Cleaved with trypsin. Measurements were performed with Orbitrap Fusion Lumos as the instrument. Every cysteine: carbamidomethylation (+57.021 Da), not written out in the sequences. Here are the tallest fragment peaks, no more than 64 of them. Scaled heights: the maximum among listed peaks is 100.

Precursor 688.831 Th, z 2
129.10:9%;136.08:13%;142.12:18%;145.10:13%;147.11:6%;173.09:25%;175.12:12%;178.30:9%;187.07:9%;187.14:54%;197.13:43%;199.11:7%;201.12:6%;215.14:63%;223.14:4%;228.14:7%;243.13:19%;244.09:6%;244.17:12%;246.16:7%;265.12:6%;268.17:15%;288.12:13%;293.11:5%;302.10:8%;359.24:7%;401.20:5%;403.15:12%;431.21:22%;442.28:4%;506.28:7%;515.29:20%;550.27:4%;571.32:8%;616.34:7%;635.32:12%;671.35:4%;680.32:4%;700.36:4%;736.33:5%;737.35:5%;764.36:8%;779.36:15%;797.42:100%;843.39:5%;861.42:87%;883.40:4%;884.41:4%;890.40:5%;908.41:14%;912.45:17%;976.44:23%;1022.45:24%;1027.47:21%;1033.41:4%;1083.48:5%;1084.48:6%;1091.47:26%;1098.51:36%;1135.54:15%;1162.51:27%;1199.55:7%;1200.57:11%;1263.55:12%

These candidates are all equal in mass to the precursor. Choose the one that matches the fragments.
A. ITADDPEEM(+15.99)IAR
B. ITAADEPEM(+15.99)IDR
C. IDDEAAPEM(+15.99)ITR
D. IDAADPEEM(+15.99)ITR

A. Ion types: b and y; matched: 14 for A, 6 for B, 2 for C and 2 for D.

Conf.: 99%
Assignments: 797.42 = y7-CH4SO; 861.42 = y7; 215.14 = b2; 187.14 = a2; 197.13 = b2-H2O; 1098.51 = y10-CH4SO; 1162.51 = y10; 1091.47 = y9; 173.09 = internal TA; 976.44 = y8; 431.21 = y7^2+; 1027.47 = y9-CH4SO; 912.45 = y8-CH4SO; 268.17 = b3-H2O; 288.12 = internal TAD; 145.10 = internal TA-CO; 175.12 = y1; 1263.55 = y11; 403.15 = internal TADD; 635.32 = y5; 1200.57 = y11-CH4SO M+1; 187.07 = internal AD; 764.36 = y6; 571.32 = y5-CH4SO; 302.10 = internal ADD; 1199.55 = y11-CH4SO; 246.16 = y2; 506.28 = y4; 359.24 = y3; 401.20 = b4; 442.28 = y4-CH4SO